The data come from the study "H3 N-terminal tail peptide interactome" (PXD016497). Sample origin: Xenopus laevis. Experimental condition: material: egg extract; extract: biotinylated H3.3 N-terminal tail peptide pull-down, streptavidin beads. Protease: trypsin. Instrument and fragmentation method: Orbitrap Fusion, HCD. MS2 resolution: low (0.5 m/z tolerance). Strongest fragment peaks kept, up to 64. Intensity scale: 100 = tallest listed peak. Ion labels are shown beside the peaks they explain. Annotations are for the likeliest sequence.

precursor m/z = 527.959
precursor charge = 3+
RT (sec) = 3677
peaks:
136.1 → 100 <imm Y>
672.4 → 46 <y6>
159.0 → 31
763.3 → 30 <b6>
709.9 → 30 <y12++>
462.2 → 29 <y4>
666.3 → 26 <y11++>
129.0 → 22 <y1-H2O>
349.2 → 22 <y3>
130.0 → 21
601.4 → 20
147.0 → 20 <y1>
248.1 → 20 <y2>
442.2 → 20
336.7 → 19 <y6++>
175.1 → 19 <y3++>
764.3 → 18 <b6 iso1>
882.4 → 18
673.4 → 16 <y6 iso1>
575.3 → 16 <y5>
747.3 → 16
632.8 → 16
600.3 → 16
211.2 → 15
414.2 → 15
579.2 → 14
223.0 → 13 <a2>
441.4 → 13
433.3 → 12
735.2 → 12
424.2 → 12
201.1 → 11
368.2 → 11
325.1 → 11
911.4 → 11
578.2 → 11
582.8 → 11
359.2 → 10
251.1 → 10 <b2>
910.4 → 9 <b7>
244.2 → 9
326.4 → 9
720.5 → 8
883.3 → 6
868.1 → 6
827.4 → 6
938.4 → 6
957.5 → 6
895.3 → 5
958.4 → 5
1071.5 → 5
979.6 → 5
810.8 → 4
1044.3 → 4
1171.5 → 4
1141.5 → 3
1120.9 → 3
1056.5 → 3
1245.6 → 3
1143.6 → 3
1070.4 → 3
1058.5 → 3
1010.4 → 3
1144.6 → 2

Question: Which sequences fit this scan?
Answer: YSLRDQFPLLTTK
Estimated confidence: 0.99

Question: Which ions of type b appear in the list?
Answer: b2, b6 and b7.